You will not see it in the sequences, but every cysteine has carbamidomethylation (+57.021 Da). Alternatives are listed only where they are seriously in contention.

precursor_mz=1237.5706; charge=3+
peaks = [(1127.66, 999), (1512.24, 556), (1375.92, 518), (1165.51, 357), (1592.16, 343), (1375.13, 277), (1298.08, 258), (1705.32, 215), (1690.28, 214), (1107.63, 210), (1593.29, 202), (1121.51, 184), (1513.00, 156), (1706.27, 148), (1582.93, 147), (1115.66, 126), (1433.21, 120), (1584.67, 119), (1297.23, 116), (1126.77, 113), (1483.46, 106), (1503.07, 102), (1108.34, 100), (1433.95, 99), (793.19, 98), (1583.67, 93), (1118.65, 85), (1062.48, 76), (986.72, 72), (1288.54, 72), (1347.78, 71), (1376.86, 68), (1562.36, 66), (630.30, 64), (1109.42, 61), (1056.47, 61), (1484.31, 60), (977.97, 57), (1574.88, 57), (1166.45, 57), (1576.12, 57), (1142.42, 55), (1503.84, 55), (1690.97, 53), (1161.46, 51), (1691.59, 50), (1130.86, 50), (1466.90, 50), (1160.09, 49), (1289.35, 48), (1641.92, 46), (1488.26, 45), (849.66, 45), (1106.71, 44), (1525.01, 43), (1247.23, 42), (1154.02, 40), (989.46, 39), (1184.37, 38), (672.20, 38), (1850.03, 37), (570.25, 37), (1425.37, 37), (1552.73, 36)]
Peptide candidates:
- AFNPVCGTDGVTYDNECLLCAHKVEQGASVDKR (probable)
Modified residues: only the fixed ones
Calculated monoisotopic mass: 3709.6923 Da
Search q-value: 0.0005
Observed mass: 3709.690 Da
Marked peaks: 989.46 y9; 1584.67 y14; 793.19 y14(2+); 849.66 y15(2+); 1107.63 y19(2+); 1165.51 y20(2+); 1297.23 y22(2+); 1375.13 y24(2+); 1483.46 y26(2+); 1592.16 y28(2+); 1690.28 y30(2+); 1118.65 b11; 1582.93 y28-18(2+); 672.20 b6-17; 1503.07 y27-18(2+) or y27-17(2+)

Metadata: Origin (species): Gallus gallus. Sample details: strain: Lohmann Tradition laying hens; material: egg vitelline membrane; time: 28 days storage; treatment: storage at 4 °C. Digestion of the proteins employed trypsin. The data come from LTQ Orbitrap Velos. The fragment scans are low resolution (about ±0.5 m/z).